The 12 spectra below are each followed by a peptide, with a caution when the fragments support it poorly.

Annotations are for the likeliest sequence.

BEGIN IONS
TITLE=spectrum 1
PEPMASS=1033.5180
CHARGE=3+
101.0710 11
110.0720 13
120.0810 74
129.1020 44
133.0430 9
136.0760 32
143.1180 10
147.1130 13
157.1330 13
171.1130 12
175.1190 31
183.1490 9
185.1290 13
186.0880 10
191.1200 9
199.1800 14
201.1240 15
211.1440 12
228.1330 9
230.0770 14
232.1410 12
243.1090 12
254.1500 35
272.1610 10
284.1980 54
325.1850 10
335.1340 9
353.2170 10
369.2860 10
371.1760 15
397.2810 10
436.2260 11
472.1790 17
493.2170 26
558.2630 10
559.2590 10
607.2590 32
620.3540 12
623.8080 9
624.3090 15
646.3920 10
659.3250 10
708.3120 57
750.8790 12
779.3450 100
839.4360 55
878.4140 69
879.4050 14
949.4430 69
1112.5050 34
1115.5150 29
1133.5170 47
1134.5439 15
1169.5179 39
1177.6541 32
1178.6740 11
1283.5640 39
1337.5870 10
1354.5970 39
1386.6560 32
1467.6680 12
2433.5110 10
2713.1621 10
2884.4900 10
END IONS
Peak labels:
175.1190 y(1)
232.1410 y(2)
493.2170 y(4)
607.2590 y(5)
708.3120 y(6)
779.3450 y(7)
878.4140 y(8)
949.4430 y(9)
1112.5050 y(10)
1169.5179 y(11)
1283.5640 y(12)
1354.5970 y(13)
171.1130 b(2)
284.1980 b(3)
397.2810 b(4)
1133.5170 b(12)
1337.5870 y(13)-NH3
1115.5150 b(12)-H2O
1386.6560 b(15)-H2O
143.1180 a(2)
369.2860 a(4)
157.1330 int AL-CO
185.1290 int AL
186.0880 int AN
201.1240 int IS
243.1090 int ANG
254.1500 int SAL-H2O
272.1610 int SAL
335.1340 int NGY
133.0430 immonium C(cam)
136.0760 immonium Y
Peptide call: IGIISMGDMGSALASLLIANGYAVATNC(+57.02)TGR with an M+1 precursor
Estimated probability: 99%
From protein: 6-phosphogluconate dehydrogenase C-terminal domain-like protein (NCU07422, Q7S1F2) | Position in protein: 16-46 | Precursor neutral mass: 3097.532 Da (M+1 peak) | Order taken from the database: I1-G2, S5-A12, L13-I18, C28-T29

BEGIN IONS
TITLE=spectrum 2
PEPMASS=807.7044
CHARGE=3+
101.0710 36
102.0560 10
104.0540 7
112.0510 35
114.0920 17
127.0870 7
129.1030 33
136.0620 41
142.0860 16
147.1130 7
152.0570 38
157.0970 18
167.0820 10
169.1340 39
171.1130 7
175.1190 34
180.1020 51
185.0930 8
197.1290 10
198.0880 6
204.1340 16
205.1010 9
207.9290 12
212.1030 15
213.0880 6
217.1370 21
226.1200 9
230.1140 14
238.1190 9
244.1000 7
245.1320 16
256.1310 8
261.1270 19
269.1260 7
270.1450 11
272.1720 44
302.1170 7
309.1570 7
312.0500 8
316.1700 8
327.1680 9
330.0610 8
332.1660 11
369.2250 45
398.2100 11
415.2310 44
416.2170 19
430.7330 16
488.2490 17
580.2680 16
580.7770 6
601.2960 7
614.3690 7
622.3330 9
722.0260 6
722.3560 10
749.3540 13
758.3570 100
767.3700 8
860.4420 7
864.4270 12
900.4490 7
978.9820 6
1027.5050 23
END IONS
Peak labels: -
Peptide call: unassigned
Precursor neutral mass: 2420.091 Da

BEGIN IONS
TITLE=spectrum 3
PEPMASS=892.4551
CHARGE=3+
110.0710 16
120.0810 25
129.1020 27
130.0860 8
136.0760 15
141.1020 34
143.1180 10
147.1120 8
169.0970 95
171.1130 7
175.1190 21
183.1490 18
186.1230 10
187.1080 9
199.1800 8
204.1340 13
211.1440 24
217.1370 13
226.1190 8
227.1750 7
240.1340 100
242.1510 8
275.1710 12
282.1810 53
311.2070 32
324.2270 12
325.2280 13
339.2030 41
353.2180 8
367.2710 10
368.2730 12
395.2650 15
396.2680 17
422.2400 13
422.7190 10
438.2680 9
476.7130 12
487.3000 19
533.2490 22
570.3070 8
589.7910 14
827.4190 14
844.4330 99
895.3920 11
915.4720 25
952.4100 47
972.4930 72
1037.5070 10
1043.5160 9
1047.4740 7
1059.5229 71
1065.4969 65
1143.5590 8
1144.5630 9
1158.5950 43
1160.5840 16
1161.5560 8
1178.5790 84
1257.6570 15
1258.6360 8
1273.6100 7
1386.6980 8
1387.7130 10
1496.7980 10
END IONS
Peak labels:
175.1190 y(1)
487.3000 y(4)
844.4330 y(7)
422.7190 y(7) 2+
915.4720 y(8)
972.4930 y(9)
1059.5229 y(10)
1158.5950 y(11)
1257.6570 y(12)
1496.7980 y(15)
895.3920 b(8)
952.4100 b(9)
476.7130 b(9) 2+
1065.4969 b(10)
533.2490 b(10) 2+
1178.5790 b(11)
589.7910 b(11) 2+
1047.4740 b(10)-H2O
1160.5840 b(11)-H2O
1161.5560 b(11)-NH3
1037.5070 a(10)
141.1020 int PA-CO
143.1180 int GI-CO
169.0970 int PA
171.1130 int GI
183.1490 int LP-CO
187.1080 int VS
199.1800 int IL-CO
211.1440 int LP
226.1190 int GAP
227.1750 int IL
240.1340 int PAA
242.1510 int IQ
282.1810 int LPA
324.2270 int ILP
339.2030 int PAAV
353.2180 int LPAA
395.2650 int ILPA
438.2680 int PAAVV
110.0710 immonium H
Peptide call: HIQNGSEEGILPAAVVSGAPMELQAR with an M+1 precursor
Estimated probability: 90%
From protein: NADH-ubiquinone oxidoreductase 21 kDa subunit, mitochondrial (nuo-21, P25711) | Position in protein: 89-114 | Precursor neutral mass: 2674.343 Da (M+1 peak) | Order taken from the database: H1-E8, P12-A14, P20-E22, L23-A25

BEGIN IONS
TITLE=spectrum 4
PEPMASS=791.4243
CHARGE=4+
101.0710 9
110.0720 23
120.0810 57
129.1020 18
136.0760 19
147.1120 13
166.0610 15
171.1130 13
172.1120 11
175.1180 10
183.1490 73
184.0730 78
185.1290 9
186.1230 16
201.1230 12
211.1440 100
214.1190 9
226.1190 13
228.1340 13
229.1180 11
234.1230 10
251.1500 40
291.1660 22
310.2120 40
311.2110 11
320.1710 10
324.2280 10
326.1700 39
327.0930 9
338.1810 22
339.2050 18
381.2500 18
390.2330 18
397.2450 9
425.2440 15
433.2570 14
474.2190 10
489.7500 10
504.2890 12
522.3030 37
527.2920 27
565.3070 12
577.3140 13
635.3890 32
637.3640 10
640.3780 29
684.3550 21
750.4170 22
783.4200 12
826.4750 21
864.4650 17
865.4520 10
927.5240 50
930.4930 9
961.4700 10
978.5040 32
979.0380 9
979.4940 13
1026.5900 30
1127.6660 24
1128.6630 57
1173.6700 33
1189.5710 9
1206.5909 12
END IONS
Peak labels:
147.1120 y(1)
291.1660 y(3)
390.2330 y(4)
527.2920 y(5)
640.3780 y(6)
826.4750 y(8)
927.5240 y(9)
1026.5900 y(10)
1173.6700 y(11)
251.1500 b(2)
338.1810 b(3)
522.3030 b(5)
635.3890 b(6)
750.4170 b(7)
864.4650 b(8)
978.5040 b(9)
489.7500 b(9) 2+
1206.5909 b(11)
129.1020 y(1)-H2O
320.1710 b(3)-H2O
433.2570 b(4)-H2O
504.2890 b(5)-H2O
961.4700 b(9)-NH3
1189.5710 b(11)-NH3
171.1130 int VA
183.1490 int PL-CO
185.1290 int LA
201.1230 int SL
211.1440 int PL
228.1340 int NL
229.1180 int LD
310.2120 int PLV
326.1700 int LDP
381.2500 int PLVA
110.0720 immonium H
120.0810 immonium F
Peptide call: IHSLALDNNLDPLVASTDVFVTSVLHVGSK with an M+1 precursor
Estimated probability: 98%
From protein: Cap binding protein (NCU04187, Q1K7E2) | Position in protein: 569-598 | Precursor neutral mass: 3161.668 Da (M+1 peak) | Order taken from the database: I1-H2, L4-A5, L10-D11, P12-V19, S23-V24, G28-S29

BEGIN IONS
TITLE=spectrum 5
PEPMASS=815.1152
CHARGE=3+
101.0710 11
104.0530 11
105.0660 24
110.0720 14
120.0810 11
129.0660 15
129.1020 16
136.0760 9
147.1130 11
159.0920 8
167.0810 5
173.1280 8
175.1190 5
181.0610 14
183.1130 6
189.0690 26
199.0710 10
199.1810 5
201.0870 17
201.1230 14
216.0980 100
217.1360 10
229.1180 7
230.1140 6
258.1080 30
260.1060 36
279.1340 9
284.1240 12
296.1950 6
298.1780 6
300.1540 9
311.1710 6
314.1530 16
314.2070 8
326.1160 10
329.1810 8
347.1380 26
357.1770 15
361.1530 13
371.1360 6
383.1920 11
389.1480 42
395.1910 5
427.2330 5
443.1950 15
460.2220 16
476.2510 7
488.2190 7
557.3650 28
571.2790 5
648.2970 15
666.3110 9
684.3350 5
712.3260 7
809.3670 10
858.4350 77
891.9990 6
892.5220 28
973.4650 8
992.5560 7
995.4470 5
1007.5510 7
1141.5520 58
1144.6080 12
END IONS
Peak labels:
147.1130 y(1)
557.3650 y(5)
892.5220 y(8)
1007.5510 y(9)
1144.6080 y(10)
891.9990 y(17) 2+
216.0980 b(2)
347.1380 b(3)
460.2220 b(4)
129.1020 y(1)-H2O
199.0710 b(2)-NH3
443.1950 b(4)-NH3
296.1950 int ISI-H2O
298.1780 int PSI
314.2070 int ISI
101.0710 immonium Q
104.0530 immonium M
110.0720 immonium H
Peptide call: SQMISILAQGGLVHDPTHPSILK with an M+1 precursor
Estimated probability: 90%
From protein: Uncharacterized protein (NCU07192, Q1K5V2) | Position in protein: 630-652 | Precursor neutral mass: 2442.324 Da (M+1 peak) | Order taken from the database: S1-Q2, S5-I6, L7-V13, P16-H18, P19-L22

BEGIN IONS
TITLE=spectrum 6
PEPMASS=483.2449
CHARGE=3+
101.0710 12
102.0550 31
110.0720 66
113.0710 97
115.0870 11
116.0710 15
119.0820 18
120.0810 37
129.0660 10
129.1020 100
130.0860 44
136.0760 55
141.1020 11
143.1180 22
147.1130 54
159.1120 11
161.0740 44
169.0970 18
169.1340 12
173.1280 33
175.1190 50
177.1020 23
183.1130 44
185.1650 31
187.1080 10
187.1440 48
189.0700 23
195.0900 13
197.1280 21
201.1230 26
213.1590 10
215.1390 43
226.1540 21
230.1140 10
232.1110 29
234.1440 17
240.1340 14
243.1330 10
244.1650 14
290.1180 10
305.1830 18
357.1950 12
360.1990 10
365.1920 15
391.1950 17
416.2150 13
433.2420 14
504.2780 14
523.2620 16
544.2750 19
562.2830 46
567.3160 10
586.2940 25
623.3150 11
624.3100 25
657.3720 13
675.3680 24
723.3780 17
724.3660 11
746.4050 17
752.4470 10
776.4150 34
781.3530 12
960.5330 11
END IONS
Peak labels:
175.1190 y(1)
391.1950 y(3)
504.2780 y(4)
586.2940 b(6)
120.0810 b(2)-NH3 2+
102.0550 immonium E
Peptide call: VRTDGGVEEISER with an M+1 precursor
Estimated probability: 65%
Also possible: something unlisted 35%
Precursor neutral mass: 1446.713 Da (M+1 peak)

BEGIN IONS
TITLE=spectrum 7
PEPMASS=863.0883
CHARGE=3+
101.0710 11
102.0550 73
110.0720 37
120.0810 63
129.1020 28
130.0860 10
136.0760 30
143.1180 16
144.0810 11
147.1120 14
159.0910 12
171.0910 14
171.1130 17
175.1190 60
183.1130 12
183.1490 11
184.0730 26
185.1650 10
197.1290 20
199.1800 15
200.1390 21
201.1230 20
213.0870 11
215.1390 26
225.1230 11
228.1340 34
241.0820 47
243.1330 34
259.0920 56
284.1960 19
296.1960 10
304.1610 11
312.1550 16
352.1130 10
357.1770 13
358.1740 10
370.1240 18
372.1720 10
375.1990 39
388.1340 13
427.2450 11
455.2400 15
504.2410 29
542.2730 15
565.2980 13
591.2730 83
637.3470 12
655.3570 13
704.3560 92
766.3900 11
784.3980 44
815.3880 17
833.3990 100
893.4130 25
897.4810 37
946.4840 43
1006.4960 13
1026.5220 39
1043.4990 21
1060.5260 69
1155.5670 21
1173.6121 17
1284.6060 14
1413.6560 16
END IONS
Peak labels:
175.1190 y(1)
304.1610 y(2)
375.1990 y(3)
504.2410 y(4)
591.2730 y(5)
704.3560 y(6)
833.3990 y(7)
946.4840 y(8)
1060.5260 y(9)
1173.6121 y(10)
171.1130 b(2)
455.2400 b(4)
542.2730 b(5)
655.3570 b(6)
784.3980 b(7)
897.4810 b(8)
1026.5220 b(9)
1155.5670 b(10)
1284.6060 b(11)
1413.6560 b(12)
358.1740 y(3)-NH3
815.3880 y(7)-H2O
1043.4990 y(9)-NH3
637.3470 b(6)-H2O
766.3900 b(7)-H2O
143.1180 a(2)
427.2450 a(4)
183.1130 int SL-H2O
200.1390 int IN-CO
201.1230 int SL
215.1390 int LE-CO
225.1230 int LE-H2O
228.1340 int IN
241.0820 int EE-H2O
243.1330 int LE
259.0920 int EE
357.1770 int EIN
370.1240 int EEE-H2O
388.1340 int EEE
102.0550 immonium E
110.0720 immonium H
120.0810 immonium F
Peptide call: GLFHSLELEEEEINLELSEAER with an M+1 precursor
Estimated probability: 99%
From protein: Karyopherin Kap123 (NCU05650, Q7S610) | Position in protein: 611-632 | Precursor neutral mass: 2586.243 Da (M+1 peak) | Order taken from the database: G1-L2, F3-H4

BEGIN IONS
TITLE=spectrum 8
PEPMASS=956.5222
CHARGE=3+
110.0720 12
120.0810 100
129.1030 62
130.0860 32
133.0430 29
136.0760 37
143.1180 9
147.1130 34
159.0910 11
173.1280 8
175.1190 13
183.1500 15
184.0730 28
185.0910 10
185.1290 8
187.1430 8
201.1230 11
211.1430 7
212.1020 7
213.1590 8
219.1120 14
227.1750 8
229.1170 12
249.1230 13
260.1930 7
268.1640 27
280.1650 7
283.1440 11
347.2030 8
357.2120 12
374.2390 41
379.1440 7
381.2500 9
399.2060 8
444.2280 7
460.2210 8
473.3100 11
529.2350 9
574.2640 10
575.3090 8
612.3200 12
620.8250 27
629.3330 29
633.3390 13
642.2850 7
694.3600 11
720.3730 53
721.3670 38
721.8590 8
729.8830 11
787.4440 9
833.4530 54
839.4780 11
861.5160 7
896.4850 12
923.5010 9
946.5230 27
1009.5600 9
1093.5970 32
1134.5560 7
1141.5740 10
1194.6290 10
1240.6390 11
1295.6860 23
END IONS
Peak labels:
147.1130 y(1)
260.1930 y(2)
374.2390 y(3)
473.3100 y(4)
633.3390 y(5)
720.3730 y(6)
833.4530 y(7)
946.5230 y(8)
1093.5970 y(9)
1295.6860 y(11)
347.2030 b(3)
629.3330 b(6)
839.4780 b(8)
896.4850 b(9)
1009.5600 b(10)
1240.6390 b(12)
620.8250 b(12) 2+
694.3600 b(13) 2+
729.8830 b(14) 2+
129.1030 y(1)-H2O
130.0860 y(1)-NH3
357.2120 y(3)-NH3
1194.6290 y(22)-H2O 2+
444.2280 b(4)-NH3
612.3200 b(6)-NH3
721.3670 b(14)-NH3 2+
173.1280 int LS-CO
183.1500 int PL-CO
185.1290 int AL
201.1230 int LS
211.1430 int PL
212.1020 int NP
219.1120 int FA
227.1750 int IL
249.1230 int TF
268.1640 int PLG
379.1440 int C(+57.02)AF
381.2500 int PLGL
460.2210 int LSC(+57.02)V
120.0810 immonium F
133.0430 immonium C(cam)
Peptide call: KFANPAPLGLC(+57.02)AFALTTFILSC(+57.02)VNLK with an M+1 precursor
Estimated probability: 99%
From protein: GPR/FUN34 family protein (NCU06043, Q7S507) | Position in protein: 78-103 | Precursor neutral mass: 2866.545 Da (M+1 peak) | Order taken from the database: K1-A3, N4-A6, P7-L8, C11-A12

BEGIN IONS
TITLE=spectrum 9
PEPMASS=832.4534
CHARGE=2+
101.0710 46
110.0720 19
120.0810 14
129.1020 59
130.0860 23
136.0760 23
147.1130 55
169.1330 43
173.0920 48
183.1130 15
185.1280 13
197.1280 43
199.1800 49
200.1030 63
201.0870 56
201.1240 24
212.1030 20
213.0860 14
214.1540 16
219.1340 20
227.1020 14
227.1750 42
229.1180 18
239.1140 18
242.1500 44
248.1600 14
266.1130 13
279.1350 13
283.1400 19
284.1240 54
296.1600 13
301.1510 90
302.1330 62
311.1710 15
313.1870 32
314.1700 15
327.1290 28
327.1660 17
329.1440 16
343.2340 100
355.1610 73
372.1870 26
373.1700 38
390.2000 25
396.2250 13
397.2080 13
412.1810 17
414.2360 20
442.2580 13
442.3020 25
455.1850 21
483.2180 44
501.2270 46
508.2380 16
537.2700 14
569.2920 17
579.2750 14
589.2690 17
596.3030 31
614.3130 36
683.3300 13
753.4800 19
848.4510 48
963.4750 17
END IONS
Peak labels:
147.1130 y(1)
343.2340 y(3)
442.3020 y(4)
753.4800 y(7)
197.1280 b(2)
311.1710 b(3)
129.1020 y(1)-H2O
130.0860 y(1)-NH3
169.1330 a(2)
101.0710 immonium Q
Peptide call: VPNDQLENPTIVPVK with an M+1 precursor
Estimated probability: 50%
Also possible: VPNDQLEN(+0.98)PTIVPVK 15%; VPNDQ(+0.98)LENPTIVPVK 10%; something unlisted 25%
Deamidation and a 13C precursor both add about 1 Da.
Precursor neutral mass: 1662.892 Da (M+1 peak)

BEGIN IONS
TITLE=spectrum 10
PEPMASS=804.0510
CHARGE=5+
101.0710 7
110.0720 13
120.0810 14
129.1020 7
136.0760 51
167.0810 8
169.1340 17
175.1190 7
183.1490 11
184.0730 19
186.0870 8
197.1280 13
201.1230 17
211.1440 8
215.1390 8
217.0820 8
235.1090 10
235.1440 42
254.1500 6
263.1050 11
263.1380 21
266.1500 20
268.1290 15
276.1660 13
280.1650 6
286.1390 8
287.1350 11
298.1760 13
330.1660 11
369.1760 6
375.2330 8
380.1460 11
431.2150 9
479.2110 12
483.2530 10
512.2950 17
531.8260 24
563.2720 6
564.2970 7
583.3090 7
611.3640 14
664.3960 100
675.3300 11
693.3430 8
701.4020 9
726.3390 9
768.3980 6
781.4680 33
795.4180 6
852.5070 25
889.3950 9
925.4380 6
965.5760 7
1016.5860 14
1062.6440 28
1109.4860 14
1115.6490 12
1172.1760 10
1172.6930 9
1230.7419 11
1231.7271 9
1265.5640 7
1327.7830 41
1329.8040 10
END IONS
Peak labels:
175.1190 y(1)
375.2330 y(3)
512.2950 y(4)
611.3640 y(5)
781.4680 y(7)
852.5070 y(8)
965.5760 y(9)
1062.6440 y(10)
531.8260 y(10) 2+
1230.7419 y(12)
1327.7830 y(13)
664.3960 y(13) 2+
1172.1760 y(22) 2+
263.1380 b(2)
479.2110 b(4)
693.3430 b(6)
675.3300 b(6)-H2O
235.1440 a(2)
169.1340 int PV-CO
183.1490 int LP-CO
186.0870 int GQ
197.1280 int PV
201.1230 int VT
211.1440 int LP
215.1390 int IT
217.0820 int TD
266.1500 int PPA
268.1290 int TPS-H2O
280.1650 int TPV-H2O
286.1390 int TPS
287.1350 int TGQ
298.1760 int TPV
330.1660 int TDI
380.1460 int YTD
431.2150 int TDIT
483.2530 int PVTGQ
583.3090 int PSTPVT
101.0710 immonium Q
110.0720 immonium H
136.0760 immonium Y
Peptide call: VYTDITPSTPVTGQLVTTLLSHLHLPPAPLAGLVHSLR with an M+1 precursor
Estimated probability: 75%
Also possible: VYTDITPSTPVTGQ(+0.98)LVTTLLSHLHLPPAPLAGLVHSLR 15%
Deamidation and a 13C precursor both add about 1 Da.
From protein: Xaa-Pro aminopeptidase (NCU05971, Q7S034) | Position in protein: 217-254 | Precursor neutral mass: 4015.219 Da (M+1 peak)

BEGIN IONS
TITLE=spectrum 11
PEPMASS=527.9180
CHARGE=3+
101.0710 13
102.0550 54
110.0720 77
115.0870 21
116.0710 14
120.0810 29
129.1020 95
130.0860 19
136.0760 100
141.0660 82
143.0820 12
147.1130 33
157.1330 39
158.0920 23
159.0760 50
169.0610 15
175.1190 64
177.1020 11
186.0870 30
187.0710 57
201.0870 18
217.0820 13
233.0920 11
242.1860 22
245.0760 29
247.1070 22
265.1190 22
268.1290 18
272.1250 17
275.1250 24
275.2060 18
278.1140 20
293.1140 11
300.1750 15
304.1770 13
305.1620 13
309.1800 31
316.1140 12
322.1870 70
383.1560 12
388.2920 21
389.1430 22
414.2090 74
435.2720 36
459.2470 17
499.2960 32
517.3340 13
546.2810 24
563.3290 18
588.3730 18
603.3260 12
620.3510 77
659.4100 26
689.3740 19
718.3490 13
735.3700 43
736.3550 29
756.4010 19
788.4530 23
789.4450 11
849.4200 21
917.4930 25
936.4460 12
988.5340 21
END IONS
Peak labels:
147.1130 y(1)
275.2060 y(2)
388.2920 y(3)
517.3340 y(4)
588.3730 y(5)
659.4100 y(6)
788.4530 y(7)
917.4930 y(8)
459.2470 y(8) 2+
988.5340 y(9)
187.0710 b(2)
316.1140 b(3)
129.1020 y(1)-H2O
130.0860 y(1)-NH3
169.0610 b(2)-H2O
159.0760 a(2)
272.1250 int EAA
102.0550 immonium E
136.0760 immonium Y
Peptide call: ADEYNAEEAAELKK with an M+1 precursor
Estimated probability: 90%
Also possible: ADEYN(+0.98)AEEAAELKK 10%
Deamidation and a 13C precursor both add about 1 Da.
From protein: Ribosomal protein S12 (NCU00971, Q7SGF1) | Position in protein: 2-15 | Precursor neutral mass: 1580.732 Da (M+1 peak) | Order taken from the database: A1-D2, Y4-N5

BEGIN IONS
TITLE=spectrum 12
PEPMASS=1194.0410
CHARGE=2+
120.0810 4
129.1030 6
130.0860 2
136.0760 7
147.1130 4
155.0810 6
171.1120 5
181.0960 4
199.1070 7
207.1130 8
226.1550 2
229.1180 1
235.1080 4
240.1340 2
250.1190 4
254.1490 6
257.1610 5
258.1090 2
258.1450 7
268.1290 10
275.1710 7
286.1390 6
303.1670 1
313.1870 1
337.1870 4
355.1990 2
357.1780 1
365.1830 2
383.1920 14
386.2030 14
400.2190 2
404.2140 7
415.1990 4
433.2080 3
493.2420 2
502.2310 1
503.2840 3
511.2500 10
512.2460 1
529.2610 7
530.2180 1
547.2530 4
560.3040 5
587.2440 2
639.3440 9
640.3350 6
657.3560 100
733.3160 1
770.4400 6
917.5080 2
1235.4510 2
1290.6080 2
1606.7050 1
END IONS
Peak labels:
147.1130 y(1)
275.1710 y(2)
404.2140 y(3)
503.2840 y(4)
560.3040 y(5)
657.3560 y(6)
770.4400 y(7)
917.5080 y(8)
235.1080 b(2)
433.2080 b(4)
129.1030 y(1)-H2O
130.0860 y(1)-NH3
257.1610 y(2)-H2O
258.1450 y(2)-NH3
386.2030 y(3)-H2O
639.3440 y(6)-H2O
640.3350 y(6)-NH3
415.1990 b(4)-H2O
502.2310 b(5)-H2O
207.1130 a(2)
155.0810 int PG
171.1120 int PT-CO
181.0960 int PT-H2O
199.1070 int PT
229.1180 int VE
254.1490 int PGV
258.1090 int EQ
268.1290 int PTS-H2O
286.1390 int PTS
357.1780 int VEQ
383.1920 int PGVE
511.2500 int PGVEQ
547.2530 int PTSFN
120.0810 immonium F
136.0760 immonium Y
Peptide call: AYPTSFNGEEEEDFIPGVEQK with an M+1 precursor
Estimated probability: 85%
Also possible: AYPTSFN(+0.98)GEEEEDFIPGVEQK 15%
Deamidation and a 13C precursor both add about 1 Da.
From protein: Glycogen [starch] synthase (gsy-1, O93869) | Position in protein: 606-626 | Precursor neutral mass: 2386.067 Da (M+1 peak) | Order taken from the database: A1-Y2, P3-T4, S5-D13

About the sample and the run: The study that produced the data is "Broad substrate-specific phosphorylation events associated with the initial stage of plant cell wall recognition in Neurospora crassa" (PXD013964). In terms of species, the sample is from Neurospora crassa. The sample was digested using trypsin. Analysis was carried out on Q Exactive.